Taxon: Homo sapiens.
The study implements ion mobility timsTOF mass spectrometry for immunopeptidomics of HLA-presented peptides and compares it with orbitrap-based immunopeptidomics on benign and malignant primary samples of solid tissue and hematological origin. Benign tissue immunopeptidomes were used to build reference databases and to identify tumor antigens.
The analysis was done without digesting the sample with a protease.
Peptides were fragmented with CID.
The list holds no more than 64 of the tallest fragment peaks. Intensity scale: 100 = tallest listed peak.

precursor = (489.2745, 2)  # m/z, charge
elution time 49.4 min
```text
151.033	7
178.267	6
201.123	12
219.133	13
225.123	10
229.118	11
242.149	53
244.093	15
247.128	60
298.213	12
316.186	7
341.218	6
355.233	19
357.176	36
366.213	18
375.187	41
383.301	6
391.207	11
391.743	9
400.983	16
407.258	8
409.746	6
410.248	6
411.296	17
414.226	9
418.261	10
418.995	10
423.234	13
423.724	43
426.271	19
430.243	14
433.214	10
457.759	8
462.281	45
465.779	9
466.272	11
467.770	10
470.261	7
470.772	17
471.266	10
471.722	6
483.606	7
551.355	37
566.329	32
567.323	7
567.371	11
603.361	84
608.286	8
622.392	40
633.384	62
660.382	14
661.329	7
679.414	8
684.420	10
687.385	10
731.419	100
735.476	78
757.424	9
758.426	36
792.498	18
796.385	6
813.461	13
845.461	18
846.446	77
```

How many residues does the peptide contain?
Residue count: 9.

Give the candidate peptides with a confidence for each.
RYAVIGADL
Probability: 90%
Next best: YRAVLQDI 5%

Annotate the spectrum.
229.118 is y(2)-H2O | 242.149 is int. IGA | 244.093 is int. GAD | 247.128 is y(2) | 341.218 is int. AVIG | 357.176 is y(4)-H2O | 366.213 is b(7)++ | 375.187 is y(4) | 391.207 is b(3) | 423.724 is b(8)++ | 470.261 is y(5)-H2O | 603.361 is b(5) | 660.382 is b(6) | 731.419 is b(7) | 846.446 is b(8)

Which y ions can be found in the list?
y2 and y4.

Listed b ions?
b3, b5, b6, b7 and b8.

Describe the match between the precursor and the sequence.
m/z (calc) = 489.2744; error = +0.3 ppm.

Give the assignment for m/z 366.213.
The peak at m/z 366.213 is assigned to b(7)++, which represents the first 7 residues (RYAVIGA), charge 2+.